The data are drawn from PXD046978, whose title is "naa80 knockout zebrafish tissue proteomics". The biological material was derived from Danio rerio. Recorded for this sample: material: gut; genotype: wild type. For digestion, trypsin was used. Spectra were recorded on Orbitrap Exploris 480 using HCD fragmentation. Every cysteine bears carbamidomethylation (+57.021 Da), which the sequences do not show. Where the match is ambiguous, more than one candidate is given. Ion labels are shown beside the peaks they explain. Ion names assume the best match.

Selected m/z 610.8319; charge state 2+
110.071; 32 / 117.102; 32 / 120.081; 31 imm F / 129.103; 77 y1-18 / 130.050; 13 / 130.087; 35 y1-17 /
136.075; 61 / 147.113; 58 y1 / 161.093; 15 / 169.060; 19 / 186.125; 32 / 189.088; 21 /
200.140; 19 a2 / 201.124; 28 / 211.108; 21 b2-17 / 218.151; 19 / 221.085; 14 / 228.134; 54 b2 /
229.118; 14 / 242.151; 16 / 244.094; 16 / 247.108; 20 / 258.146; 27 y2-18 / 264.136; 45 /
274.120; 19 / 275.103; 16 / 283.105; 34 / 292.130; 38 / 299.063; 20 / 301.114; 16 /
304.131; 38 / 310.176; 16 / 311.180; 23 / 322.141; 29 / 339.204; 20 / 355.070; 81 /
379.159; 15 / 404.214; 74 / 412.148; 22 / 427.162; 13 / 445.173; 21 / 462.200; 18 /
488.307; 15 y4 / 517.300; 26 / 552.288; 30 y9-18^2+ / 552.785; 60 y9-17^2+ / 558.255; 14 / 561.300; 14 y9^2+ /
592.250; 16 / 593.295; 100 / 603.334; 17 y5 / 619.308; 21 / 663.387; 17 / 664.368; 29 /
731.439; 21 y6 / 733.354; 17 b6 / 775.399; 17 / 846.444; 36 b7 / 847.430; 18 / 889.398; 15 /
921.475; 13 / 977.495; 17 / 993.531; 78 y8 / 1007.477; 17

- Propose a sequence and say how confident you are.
  VQFDKDIVEK
Confidence in the match: 99%

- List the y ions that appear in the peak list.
  y1, y4, y5, y6, y8 and y9.